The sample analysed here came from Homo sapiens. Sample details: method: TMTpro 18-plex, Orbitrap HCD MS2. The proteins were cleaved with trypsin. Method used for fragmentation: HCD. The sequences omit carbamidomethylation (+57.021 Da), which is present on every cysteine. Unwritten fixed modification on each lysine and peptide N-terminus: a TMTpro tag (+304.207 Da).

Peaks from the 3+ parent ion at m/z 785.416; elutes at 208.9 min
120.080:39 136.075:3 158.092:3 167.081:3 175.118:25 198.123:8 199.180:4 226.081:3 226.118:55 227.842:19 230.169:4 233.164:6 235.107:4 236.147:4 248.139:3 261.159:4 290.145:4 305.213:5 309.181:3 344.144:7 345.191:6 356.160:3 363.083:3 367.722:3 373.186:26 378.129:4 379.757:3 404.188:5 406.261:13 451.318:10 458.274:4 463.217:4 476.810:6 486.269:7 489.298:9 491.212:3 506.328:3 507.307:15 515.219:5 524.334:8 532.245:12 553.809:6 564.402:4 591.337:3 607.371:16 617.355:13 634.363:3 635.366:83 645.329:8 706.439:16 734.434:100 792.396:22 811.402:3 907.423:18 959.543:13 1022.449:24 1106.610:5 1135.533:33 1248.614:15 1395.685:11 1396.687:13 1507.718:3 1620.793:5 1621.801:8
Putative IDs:
  TTQVPQFILDDFIQNDR (0.99)
PTMs: only the fixed ones
Chemical formula: C99[13C]7H165N25[15N]2O33
Calculated monoisotopic mass: 2353.2239 Da
Matched intensity: 84%
Bond coverage: 15 of 16
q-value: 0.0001
Order not shown by the fragments: P5-Q6
Peak labels: 734.43 is b4 | 635.37 is b3 | 226.12 is int(PQ) | 120.08 is imm F | 1135.53 is y9 | 373.19 is int(PQF) | 175.12 is y1 | 1022.45 is y8 | 792.40 is y6 | 907.42 is y7 | 706.44 is a4 | 607.37 is a3 | 1248.61 is y10 | 507.31 is b2 | 617.36 is b3-H2O | 959.54 is b6 | 406.26 is b1 | 1396.69 is y11 13C | 532.25 is y4 | 1395.69 is y11 | 489.30 is b2-H2O | 198.12 is int(PQ-CO) | 645.33 is y5 | 1621.80 is y13 13C | 344.14 is int(LDD) | 486.27 is int(PQFI) | 233.16 is int(FI-CO) | 305.21 is tag ion | 404.19 is y3 | 515.22 is y4-NH3 | 1620.79 is y13 | 1106.61 is b7 | 261.16 is int(FI) | 290.15 is y2 | 378.13 is int(DDF) | 491.21 is int(LDDF) | 158.09 is y1-NH3